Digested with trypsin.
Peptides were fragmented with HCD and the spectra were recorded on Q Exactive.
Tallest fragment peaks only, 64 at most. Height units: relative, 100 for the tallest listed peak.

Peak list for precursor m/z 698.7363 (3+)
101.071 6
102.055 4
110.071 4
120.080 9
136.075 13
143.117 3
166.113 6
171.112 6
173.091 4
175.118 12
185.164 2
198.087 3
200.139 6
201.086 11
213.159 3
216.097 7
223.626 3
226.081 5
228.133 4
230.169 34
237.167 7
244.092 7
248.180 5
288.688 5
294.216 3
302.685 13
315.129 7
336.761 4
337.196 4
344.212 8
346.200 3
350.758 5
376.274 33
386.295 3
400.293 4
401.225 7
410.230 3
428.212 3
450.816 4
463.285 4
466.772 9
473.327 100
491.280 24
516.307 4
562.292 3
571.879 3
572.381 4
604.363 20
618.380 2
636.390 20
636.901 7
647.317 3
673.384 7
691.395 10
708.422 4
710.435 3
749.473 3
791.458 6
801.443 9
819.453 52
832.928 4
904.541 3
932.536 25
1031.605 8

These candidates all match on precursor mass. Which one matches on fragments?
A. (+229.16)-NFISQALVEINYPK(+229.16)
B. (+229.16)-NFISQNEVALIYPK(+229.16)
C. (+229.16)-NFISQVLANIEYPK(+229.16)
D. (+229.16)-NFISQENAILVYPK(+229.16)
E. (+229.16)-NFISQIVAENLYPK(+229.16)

Pick E, (+229.16)-NFISQIVAENLYPK(+229.16).

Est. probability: 99%
Annotation:
101.071 → imm. Q
102.055 → imm. E
120.080 → imm. F
136.075 → imm. Y
143.117 → internal VA-CO
171.112 → internal VA
173.091 → internal AE-CO
185.164 → internal IV-CO
198.087 → internal SQ-H2O
200.139 → internal NL-CO
201.086 → internal AE
213.159 → internal IV
216.097 → internal SQ
226.081 → internal EN-H2O
228.133 → internal NL
230.169 → cleaved tag
237.167 → y2 2+
244.092 → internal EN
315.129 → internal AEN
344.212 → b1
376.274 → y1
428.212 → internal AENL
463.285 → a2
473.327 → y2
491.280 → b2
604.363 → b3
618.380 → y3-H2O
636.390 → y3
673.384 → b4-H2O
691.395 → b4
749.473 → y4
791.458 → a5
801.443 → b5-H2O
819.453 → b5
904.541 → a6
932.536 → b6
1031.605 → b7